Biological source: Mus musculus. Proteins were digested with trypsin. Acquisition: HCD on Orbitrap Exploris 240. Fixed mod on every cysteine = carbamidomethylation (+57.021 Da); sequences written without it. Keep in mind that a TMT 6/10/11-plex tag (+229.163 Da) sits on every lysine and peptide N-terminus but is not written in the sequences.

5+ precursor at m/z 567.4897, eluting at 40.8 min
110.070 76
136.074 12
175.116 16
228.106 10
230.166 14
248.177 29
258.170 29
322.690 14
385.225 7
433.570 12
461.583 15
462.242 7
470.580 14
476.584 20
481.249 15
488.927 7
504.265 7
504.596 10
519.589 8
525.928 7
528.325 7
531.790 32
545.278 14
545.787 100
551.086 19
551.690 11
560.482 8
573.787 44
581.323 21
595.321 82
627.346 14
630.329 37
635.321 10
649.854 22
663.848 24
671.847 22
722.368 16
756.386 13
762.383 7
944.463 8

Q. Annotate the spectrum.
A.
y1 175.116
y4^2 258.170
y5^2 322.690
y8^2 481.249
y9^2 545.278
y10^2 573.787
y11^2 630.329
b3 528.325
b7^2 545.787
b8^2 595.321
b9^2 663.848
b10^3 476.584
y3-NH3 385.225
y5-NH3 627.346
y6-NH3 756.386
y8-NH3 944.463
immonium H 110.070
immonium Y 136.074
cleaved tag 230.166

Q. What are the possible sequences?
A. LGQYRNEVHTM[+15.9949]LGQSTEEIRAR - 0.98

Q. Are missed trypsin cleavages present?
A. 2, C-terminal to R5 and R20.

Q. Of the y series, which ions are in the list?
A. y1, y4, y5, y8, y9, y10 and y11.

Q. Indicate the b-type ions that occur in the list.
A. b3, b7, b8, b9 and b10.

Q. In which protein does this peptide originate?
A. Apolipoprotein E (Apoe, P08226), residues 125 to 146.